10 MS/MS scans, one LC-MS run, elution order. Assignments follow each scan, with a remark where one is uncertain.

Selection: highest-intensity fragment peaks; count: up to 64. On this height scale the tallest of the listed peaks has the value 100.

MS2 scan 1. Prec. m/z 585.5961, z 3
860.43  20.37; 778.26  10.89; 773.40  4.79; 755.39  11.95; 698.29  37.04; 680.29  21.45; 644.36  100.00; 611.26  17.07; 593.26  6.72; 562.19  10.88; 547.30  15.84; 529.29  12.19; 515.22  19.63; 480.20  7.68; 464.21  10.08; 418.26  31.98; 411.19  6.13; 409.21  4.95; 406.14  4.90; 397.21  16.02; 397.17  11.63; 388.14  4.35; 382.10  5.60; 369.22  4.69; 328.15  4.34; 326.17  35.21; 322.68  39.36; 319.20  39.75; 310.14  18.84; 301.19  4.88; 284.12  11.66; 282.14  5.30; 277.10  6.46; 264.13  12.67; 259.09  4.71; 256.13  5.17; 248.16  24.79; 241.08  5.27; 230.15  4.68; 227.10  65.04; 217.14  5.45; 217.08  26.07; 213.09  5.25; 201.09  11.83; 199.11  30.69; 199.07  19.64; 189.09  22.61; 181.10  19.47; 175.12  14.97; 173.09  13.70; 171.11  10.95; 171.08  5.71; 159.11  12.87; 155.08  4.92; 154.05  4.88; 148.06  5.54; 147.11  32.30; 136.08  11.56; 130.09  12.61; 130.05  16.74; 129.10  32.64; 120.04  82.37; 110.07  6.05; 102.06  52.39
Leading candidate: AET[Phospho]PTESVSEPEVATK (0.95)
Assignments:
102.06  E immonium
129.10  y1-H2O
130.09  y1-NH3
147.11  y1
171.11  internal-VA
173.09  a2
181.10  internal-PT-H2O
189.09  internal-ES-CO
199.07  internal-ES-H2O
199.11  internal-PT
201.09  b2
217.08  internal-ES
227.10  internal-EP
230.15  y2-H2O
248.16  y2
284.12  b3-H3PO4
301.19  y3-H2O
310.14  internal-PTE-H2O
319.20  y3
322.68  y6^2
326.17  internal-PEV
328.15  internal-PTE
382.10  b3
397.21  internal-PEVA
418.26  y4
547.30  y5
562.19  b5-H2O
611.26  b6-H3PO4
644.36  y6
698.29  b7-H3PO4
755.39  y7-H2O
773.40  y7
778.26  b7-H2O
860.43  y8

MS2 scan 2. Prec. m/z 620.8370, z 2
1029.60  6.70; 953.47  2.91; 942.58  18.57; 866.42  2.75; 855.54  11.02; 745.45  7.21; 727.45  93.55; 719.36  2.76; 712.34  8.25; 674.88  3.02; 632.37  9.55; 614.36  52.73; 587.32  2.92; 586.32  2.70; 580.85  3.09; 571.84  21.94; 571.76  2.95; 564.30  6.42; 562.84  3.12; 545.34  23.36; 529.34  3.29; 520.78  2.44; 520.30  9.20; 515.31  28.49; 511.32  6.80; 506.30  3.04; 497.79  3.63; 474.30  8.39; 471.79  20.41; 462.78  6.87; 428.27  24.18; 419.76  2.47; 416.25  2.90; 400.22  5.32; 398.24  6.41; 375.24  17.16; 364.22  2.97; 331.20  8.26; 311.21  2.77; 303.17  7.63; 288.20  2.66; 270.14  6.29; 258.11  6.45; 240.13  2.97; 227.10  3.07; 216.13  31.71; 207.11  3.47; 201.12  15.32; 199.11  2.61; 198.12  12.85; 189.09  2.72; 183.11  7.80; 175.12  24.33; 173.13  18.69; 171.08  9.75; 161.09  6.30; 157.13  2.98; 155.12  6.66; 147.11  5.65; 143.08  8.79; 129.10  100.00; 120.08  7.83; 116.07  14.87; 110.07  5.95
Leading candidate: LSSKLS[Phospho]AVSLR (0.99)
Assignments:
173.13  a2
175.12  y1
183.11  b2-H2O
198.12  internal-SK-H2O
201.12  b2
216.13  internal-SK
270.14  b3-H2O
288.20  y2
303.17  internal-SSK
364.22  y7-H3PO4^2
375.24  y3
398.24  b4-H2O
416.25  b4
428.27  y8-H3PO4^2
471.79  y9-H3PO4^2
474.30  y4
511.32  b5-H2O
515.31  y10-H3PO4^2
520.78  y9^2
529.34  b5
545.34  y5
564.30  y10^2
571.84  parent-H3PO4^2
614.36  y6-H3PO4
712.34  y6
727.45  y7-H3PO4
855.54  y8-H3PO4
942.58  y9-H3PO4
953.47  b9
1029.60  y10-H3PO4

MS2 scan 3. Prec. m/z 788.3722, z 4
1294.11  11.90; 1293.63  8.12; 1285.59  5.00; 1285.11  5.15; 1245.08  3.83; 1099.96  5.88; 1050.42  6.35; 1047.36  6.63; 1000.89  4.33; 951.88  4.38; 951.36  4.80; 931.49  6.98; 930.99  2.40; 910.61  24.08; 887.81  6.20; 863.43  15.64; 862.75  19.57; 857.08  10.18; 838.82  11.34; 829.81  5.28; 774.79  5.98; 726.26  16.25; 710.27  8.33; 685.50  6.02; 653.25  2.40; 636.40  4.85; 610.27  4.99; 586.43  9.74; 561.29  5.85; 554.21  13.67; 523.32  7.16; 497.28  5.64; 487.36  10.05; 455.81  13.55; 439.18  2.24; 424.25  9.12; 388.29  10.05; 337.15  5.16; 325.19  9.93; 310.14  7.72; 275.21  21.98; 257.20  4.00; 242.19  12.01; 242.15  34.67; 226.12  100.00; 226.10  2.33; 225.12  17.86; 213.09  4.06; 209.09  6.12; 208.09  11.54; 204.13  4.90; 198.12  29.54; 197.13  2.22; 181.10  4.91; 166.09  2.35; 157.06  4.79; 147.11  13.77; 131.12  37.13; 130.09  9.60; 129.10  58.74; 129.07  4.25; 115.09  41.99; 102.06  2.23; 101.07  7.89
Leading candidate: IQPQPPDEDGDHS[Phospho]DKEDEQPQVVVLKK (0.90)
Assignments:
101.07  Q immonium
102.06  E immonium
129.10  y1-H2O
130.09  y1-NH3
147.11  y1
225.12  b2-NH3
242.15  b2
257.20  y2-H2O
275.21  y2
310.14  internal-PPD
325.19  internal-PQV
388.29  y3
424.25  internal-PQVV
439.18  internal-PPDE
455.81  y8^2
487.36  y4
523.32  internal-PQVVV
554.21  internal-PPDED
586.43  y5
636.40  internal-PQVVVL
685.50  y6
910.61  y8
930.99  y16-H3PO4^2
1293.63  y23-H3PO4^2

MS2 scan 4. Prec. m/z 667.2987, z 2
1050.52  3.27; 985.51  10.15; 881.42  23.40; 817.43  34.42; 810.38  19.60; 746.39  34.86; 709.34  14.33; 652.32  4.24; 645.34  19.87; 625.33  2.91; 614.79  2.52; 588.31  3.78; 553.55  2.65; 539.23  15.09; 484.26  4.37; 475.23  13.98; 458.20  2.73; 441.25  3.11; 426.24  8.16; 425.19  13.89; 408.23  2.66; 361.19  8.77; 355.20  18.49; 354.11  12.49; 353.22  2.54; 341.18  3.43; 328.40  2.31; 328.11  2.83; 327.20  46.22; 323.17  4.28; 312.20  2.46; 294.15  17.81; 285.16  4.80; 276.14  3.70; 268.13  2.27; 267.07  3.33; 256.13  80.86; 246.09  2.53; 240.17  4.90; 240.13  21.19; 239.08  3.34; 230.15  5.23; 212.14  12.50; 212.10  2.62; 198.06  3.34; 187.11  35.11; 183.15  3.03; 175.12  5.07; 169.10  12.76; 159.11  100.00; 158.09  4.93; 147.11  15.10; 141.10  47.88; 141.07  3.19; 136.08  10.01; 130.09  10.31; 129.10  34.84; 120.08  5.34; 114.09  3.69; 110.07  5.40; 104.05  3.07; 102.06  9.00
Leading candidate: SVS[Phospho]VATGLNMM[Oxidation]K (0.70); or S[Phospho]VSVATGLNMM[Oxidation]K (0.25)
Assignments, assuming the first:
104.05  M immonium
129.10  y1-H2O
130.09  y1-NH3
147.11  y1
159.11  a2
169.10  b2-H2O
187.11  b2
230.15  y2-CH4SO
239.08  internal-VS[Phospho]-CO
246.09  internal-NM
256.13  b3-H3PO4
267.07  internal-VS[Phospho]
276.14  y2-H2O
285.16  internal-GLN
294.15  y2
354.11  b3
355.20  b4-H3PO4
361.19  y3-CH4SO
425.19  y3
426.24  b5-H3PO4
475.23  y4-CH4SO
539.23  y4
645.34  y6-CH4SO
652.32  y5
709.34  y6
746.39  y7-CH4SO
810.38  y7
817.43  y8-CH4SO
881.42  y8

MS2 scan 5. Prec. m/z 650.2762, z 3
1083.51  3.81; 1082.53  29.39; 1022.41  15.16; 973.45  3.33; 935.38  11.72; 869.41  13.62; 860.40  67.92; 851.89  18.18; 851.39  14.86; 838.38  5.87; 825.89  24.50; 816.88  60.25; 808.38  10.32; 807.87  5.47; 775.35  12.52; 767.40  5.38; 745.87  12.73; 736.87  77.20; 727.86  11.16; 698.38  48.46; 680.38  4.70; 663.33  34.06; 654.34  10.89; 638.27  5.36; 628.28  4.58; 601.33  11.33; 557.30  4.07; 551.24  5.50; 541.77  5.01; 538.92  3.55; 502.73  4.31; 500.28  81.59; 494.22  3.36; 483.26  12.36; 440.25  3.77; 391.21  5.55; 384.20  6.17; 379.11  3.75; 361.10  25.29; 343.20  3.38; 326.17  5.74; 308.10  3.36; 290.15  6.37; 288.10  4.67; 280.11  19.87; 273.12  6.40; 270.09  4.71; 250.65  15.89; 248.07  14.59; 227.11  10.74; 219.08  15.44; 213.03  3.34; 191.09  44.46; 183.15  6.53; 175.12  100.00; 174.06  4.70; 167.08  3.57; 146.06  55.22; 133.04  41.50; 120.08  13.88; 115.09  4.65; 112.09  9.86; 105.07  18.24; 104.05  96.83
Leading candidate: MSC[Carbamidomethyl]FSRPSMS[Phospho]PTPLDR (0.98)
Assignments:
104.05  M immonium
112.09  R-NH3 immonium
120.08  F immonium
133.04  C(cam) immonium
175.12  y1
191.09  a2
219.08  b2
248.07  internal-SC[Carbamidomethyl]
250.65  y4^2
273.12  y2-NH3
280.11  internal-C[Carbamidomethyl]F-CO
290.15  y2
308.10  internal-C[Carbamidomethyl]F
326.17  internal-PLD
361.10  b3-H2O
379.11  b3
384.20  y7-H3PO4^2
391.21  internal-FSR
483.26  y4-NH3
500.28  y4
541.77  y10-H3PO4^2
551.24  internal-C[Carbamidomethyl]FSR
601.33  y5
663.33  y12-H3PO4^2
680.38  y6-H2O
698.38  y6
736.87  y13-H3PO4^2
767.40  y7-H3PO4
816.88  y14-H3PO4^2
860.40  y15-H3PO4^2
935.38  b8-H2O
1082.53  y10-H3PO4

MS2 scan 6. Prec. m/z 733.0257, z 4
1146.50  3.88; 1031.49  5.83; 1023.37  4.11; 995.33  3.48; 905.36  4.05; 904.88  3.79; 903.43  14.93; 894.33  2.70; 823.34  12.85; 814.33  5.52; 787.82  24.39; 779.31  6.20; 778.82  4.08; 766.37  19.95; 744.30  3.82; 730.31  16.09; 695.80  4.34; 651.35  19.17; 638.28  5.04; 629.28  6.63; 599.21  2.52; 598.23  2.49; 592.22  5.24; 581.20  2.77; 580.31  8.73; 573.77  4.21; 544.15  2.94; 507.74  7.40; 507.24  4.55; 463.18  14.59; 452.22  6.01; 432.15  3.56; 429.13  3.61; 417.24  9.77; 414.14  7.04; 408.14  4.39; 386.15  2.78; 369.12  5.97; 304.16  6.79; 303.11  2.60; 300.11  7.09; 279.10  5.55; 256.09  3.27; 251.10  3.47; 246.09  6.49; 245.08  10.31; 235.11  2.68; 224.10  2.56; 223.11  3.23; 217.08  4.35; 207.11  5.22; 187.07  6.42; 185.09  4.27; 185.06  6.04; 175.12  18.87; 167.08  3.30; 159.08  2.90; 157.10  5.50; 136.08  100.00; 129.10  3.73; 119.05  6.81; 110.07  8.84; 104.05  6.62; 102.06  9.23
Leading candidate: EGMNPSYDEYADS[Phospho]DEDQHDAYLER (0.99)
Assignments:
102.06  a1
104.05  M immonium
110.07  H immonium
136.08  Y immonium
157.10  internal-PS-CO
159.08  a2
167.08  internal-PS-H2O
175.12  y1
185.09  internal-PS
187.07  b2
207.11  internal-YA-CO
217.08  internal-DE-CO
223.11  internal-SY-CO
235.11  internal-YA
245.08  internal-DE
246.09  internal-MN
251.10  internal-SY
279.10  internal-YD
300.11  b3-H2O
303.11  internal-GMN
304.16  y2
408.14  internal-YDE
414.14  b4-H2O
417.24  y3
432.15  b4
452.22  y7^2
463.18  internal-PSYD
507.24  y8-H2O^2
507.74  y8-NH3^2
573.77  y9^2
580.31  y4
592.22  internal-PSYDE
598.23  b6-H2O
599.21  b6-NH3
629.28  y10-H2O^2
638.28  y10^2
651.35  y5
695.80  y11^2
730.31  y12-H3PO4^2
766.37  y6
779.31  b7
787.82  y13-H3PO4^2
823.34  y14-H3PO4^2
894.33  b8
903.43  y7
904.88  y15-H3PO4^2
1023.37  b9
1031.49  y8

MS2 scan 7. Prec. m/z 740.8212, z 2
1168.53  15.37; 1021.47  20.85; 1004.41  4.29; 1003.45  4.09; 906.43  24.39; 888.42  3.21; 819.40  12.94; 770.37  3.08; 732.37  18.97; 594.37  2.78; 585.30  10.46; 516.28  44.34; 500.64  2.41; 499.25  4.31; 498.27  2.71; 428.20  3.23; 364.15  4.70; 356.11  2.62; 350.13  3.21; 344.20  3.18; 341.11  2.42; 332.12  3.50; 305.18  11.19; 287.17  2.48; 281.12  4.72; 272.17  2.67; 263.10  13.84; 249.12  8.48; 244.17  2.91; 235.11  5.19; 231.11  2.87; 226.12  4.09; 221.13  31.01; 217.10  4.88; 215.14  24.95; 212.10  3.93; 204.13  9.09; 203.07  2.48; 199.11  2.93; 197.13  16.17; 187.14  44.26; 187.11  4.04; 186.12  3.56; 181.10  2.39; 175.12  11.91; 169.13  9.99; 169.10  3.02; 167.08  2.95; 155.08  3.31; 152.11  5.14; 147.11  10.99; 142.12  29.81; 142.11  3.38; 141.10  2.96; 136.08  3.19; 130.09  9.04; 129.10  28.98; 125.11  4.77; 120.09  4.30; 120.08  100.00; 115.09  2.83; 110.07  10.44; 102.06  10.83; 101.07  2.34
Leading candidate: LTFDSSFS[Phospho]PNTGK (0.98)
Assignments:
120.08  F immonium
129.10  y1-H2O
130.09  y1-NH3
147.11  y1
186.12  y2-H2O
187.11  y2-NH3
187.14  a2
197.13  b2-H2O
203.07  internal-DS
204.13  y2
212.10  internal-PN
215.14  b2
217.10  internal-SF-H2O
221.13  internal-TF-CO
231.11  internal-TF-H2O
235.11  internal-SF
249.12  internal-TF
263.10  internal-FD
287.17  y3-H2O
305.18  y3
332.12  internal-FDS-H2O
344.20  b3-H2O
350.13  internal-FDS
364.15  internal-TFD
498.27  y5-H2O
499.25  y5-NH3
516.28  y5
585.30  y6-H3PO4
732.37  y7-H3PO4
819.40  y8-H3PO4
906.43  y9-H3PO4
1004.41  y9
1021.47  y10-H3PO4
1168.53  y11-H3PO4

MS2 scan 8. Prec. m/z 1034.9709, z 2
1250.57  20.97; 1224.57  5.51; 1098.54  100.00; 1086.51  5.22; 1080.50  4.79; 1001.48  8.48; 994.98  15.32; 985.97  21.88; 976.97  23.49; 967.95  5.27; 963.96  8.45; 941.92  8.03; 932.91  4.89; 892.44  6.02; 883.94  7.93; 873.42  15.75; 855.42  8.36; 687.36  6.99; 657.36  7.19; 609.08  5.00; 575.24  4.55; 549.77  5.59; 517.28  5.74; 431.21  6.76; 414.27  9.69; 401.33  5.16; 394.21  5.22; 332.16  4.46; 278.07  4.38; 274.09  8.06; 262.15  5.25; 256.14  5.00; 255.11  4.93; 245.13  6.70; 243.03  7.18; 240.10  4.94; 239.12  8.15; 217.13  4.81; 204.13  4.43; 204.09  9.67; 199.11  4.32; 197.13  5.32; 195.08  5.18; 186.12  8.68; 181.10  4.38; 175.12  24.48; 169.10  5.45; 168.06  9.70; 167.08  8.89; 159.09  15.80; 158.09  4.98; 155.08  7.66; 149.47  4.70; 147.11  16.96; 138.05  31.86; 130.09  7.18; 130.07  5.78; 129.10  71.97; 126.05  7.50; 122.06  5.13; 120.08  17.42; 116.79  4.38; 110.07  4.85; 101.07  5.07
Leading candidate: WPFSGKTS[Phospho]PPC[Carbamidomethyl]SPANLSR (0.85)
Assignments:
120.08  F immonium
158.09  y1-NH3
159.09  W immonium
175.12  y1
245.13  y2-NH3
256.14  a2
262.15  y2
332.16  internal-PFS
431.21  b3
517.28  internal-PFSGK
549.77  y10^2
657.36  y6
855.42  b16-H3PO4^2
873.42  b8-H3PO4
932.91  y17-H2O^2
941.92  y17^2
985.97  parent-H3PO4^2
1001.48  y9
1098.54  y10

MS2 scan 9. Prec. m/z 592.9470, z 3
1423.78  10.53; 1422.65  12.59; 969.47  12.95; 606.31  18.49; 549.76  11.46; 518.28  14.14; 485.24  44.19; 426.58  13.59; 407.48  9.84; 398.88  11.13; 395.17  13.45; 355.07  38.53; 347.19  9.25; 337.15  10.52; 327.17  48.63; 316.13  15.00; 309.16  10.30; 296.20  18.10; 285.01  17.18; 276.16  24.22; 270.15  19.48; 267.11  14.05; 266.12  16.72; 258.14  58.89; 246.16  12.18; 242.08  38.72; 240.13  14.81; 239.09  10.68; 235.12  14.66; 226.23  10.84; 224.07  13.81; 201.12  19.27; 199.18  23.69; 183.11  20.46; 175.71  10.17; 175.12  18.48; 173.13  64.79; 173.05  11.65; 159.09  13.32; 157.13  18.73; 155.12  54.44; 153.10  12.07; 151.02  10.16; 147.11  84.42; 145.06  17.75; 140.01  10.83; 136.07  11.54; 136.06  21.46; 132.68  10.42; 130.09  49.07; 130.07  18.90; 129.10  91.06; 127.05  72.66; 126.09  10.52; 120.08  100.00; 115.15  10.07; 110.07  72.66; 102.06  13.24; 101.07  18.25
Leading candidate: GDS[Phospho]LILEHQWELEK (0.99)
Assignments:
101.07  Q immonium
102.06  E immonium
110.07  H immonium
129.10  y1-H2O
130.09  y1-NH3
145.06  a2
147.11  y1
159.09  W immonium
173.05  b2
242.08  b3-H3PO4
258.14  y2-H2O
276.16  y2
395.17  internal-EHQ
485.24  y7^2
518.28  y4
549.76  y8^2
606.31  y9^2
969.47  y7

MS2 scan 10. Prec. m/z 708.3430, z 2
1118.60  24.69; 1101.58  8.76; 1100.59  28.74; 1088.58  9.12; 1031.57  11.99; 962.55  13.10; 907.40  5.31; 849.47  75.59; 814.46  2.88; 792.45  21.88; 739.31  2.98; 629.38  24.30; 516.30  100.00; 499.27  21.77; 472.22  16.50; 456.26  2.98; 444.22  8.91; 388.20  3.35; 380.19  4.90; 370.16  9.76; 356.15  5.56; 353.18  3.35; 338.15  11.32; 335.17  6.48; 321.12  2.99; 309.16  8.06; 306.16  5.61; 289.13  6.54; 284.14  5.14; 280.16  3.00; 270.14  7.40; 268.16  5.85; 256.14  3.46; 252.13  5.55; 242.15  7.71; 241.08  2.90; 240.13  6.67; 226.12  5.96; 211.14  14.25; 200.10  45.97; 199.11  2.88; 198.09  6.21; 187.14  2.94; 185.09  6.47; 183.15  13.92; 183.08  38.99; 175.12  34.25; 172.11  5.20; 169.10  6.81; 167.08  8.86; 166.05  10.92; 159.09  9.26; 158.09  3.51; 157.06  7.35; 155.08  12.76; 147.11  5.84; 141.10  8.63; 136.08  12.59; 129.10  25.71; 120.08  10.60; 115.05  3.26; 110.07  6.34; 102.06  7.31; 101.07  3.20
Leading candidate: AQSS[Phospho]LGYIPLMR (0.85); or AQS[Phospho]SLGYIPLMR (0.15)
Assignments, assuming the first:
101.07  Q immonium
136.08  Y immonium
158.09  y1-NH3
172.11  a2
175.12  y1
183.08  b2-NH3
183.15  internal-IP-CO
200.10  b2
211.14  internal-IP
289.13  y2-NH3
306.16  y2
356.15  b4-H3PO4
499.27  y4-NH3
516.30  y4
629.38  y5
792.45  y6
849.47  y7
962.55  y8
1031.57  y9-H3PO4
1118.60  y10-H3PO4

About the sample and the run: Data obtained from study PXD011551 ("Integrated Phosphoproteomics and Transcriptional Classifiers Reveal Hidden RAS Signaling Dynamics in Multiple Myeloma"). The biological source of the sample is Homo sapiens. Recorded for this sample: health: multiple myeloma; strain: MM.1S; extract: phosphopeptide enrichment (Fe3+-IMAC). Proteins were subjected to digestion with trypsin. The instrument in this experiment was Q Exactive Plus; ions were fragmented by HCD.